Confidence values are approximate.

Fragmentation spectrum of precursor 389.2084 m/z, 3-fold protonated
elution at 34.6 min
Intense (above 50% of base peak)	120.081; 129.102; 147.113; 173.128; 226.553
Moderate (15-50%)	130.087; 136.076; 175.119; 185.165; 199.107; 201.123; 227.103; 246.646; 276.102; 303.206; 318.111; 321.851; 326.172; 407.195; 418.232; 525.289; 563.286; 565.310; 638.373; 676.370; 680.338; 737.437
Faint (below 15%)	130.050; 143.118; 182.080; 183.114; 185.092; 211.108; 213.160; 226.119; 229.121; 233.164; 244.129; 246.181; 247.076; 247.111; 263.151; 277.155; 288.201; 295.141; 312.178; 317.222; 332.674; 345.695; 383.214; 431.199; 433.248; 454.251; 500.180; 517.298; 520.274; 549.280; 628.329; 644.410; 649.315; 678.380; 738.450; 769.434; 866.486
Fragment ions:
ion	m/z
y1	147.113
y2	246.181
y3	303.206
y4	418.232
y5	517.298
b2	244.129
b3	407.195
b4	520.274
b5	649.315
y1-H2O	129.102
y1-NH3	130.087
y6-H2O	628.329
b2-H2O	226.119
b2-NH3	227.103
Imm-Y	136.076
Assignment: DKYIEVDGVK
Match confidence: near certain, 99%
Runners-up: -
Mods: none; Chemical formula: C52H84N12O18; Error: +0.6 ppm; Backbone bonds with an ion: 8 of 9; Protein: Uncharacterized protein (Ferpe_0931, H9UBZ9); Residues: 29-38; Taxon: Fervidobacterium pennivorans; Observed mass: 1164.603 Da; Residues the ladder does not order: D1-K2

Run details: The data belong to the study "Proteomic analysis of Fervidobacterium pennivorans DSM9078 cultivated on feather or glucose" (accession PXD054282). Taxon: Fervidobacterium pennivorans DSM 9078. Sample conditions: strain: DSM 9078; genome: CP003260. Protease used: trypsin. Instrument: Orbitrap Exploris 480.